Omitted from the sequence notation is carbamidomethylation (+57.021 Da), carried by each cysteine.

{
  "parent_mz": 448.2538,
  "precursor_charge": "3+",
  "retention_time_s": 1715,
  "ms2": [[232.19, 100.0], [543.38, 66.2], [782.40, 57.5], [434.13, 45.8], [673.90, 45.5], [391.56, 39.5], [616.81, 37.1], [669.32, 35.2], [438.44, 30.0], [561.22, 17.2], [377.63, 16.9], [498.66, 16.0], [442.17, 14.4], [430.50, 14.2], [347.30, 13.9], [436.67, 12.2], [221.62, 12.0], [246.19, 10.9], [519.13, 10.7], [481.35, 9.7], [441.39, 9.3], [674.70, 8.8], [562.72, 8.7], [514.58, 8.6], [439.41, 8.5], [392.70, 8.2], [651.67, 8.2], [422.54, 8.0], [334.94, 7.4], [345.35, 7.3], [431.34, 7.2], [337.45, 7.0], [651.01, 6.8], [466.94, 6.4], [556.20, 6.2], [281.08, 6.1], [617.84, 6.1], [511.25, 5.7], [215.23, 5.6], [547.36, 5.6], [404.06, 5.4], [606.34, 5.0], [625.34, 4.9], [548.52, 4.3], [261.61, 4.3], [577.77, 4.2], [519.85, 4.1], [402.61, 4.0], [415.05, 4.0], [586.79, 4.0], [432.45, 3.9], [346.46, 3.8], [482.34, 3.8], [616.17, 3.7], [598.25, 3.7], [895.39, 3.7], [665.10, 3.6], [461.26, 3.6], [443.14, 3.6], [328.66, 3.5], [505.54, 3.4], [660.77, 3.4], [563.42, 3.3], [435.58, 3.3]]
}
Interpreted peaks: 232.19 y2+ | 347.30 y3+ | 561.22 y5+ | 586.79 y11++ | 598.25 b6+ | 669.32 b7+ | 782.40 b8+ | 895.39 b9+ | 498.66 b10++ | 481.35 b5-H2O+ | 391.56 b8++ or y11+++ | 442.17 precursor-H2O+++ | 482.34 b5-H2O+ isotope
Possible identities:
1. GLGRDVALITDGR (prob. 0.99)
Modified residues: none
Elemental formula: C56H99N19O19
Calculated mass: 1341.7365 Da
Explained intensity: 38%
Backbone bonds with an ion: 7 of 12
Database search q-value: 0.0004
Protein's organism: Trichococcus patagoniensis

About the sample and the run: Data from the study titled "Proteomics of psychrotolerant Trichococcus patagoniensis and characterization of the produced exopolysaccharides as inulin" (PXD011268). This sample is of Trichococcus patagoniensis origin. Experimental condition: strain: DSM 18806T; material: cells; treatment: growth at 0 °C; extract: French press lysate, in-gel tryptic digest; fraction: gel slice b. Digestion protease: trypsin. The instrument was LTQ Orbitrap, and the fragmentation method was CID. Fragment m/z values are accurate only to about 0.5.